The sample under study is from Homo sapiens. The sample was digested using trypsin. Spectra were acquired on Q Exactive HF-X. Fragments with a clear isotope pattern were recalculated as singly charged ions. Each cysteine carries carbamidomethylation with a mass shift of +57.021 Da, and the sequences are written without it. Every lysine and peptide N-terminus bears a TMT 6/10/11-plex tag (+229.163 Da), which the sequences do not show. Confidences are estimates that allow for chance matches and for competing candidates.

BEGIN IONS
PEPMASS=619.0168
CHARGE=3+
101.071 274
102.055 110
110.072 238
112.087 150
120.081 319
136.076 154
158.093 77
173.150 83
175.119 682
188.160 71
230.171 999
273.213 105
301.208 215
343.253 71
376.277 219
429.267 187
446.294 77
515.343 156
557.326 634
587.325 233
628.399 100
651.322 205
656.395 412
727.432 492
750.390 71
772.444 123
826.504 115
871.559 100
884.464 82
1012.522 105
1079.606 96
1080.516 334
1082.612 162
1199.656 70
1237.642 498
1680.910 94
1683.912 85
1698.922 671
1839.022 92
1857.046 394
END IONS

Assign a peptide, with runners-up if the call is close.
  AQQVAVQEQEIARR | 99%

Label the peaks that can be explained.
230.17 (tag ion) | 175.12 (y1) | 557.33 (b3) | 727.43 (b5) | 656.40 (b4) | 101.07 (imm. Q) | 301.21 (b1) | 429.27 (b2) | 515.34 (y4) | 112.09 (imm. R-17) | 772.44 (y6) | 826.50 (b6) | 102.06 (imm. E) | 1012.52 (y8-17) | 273.21 (a1) | 628.40 (a4) | 884.46 (y7-17) | 158.09 (y1-17) | 1199.66 (y10)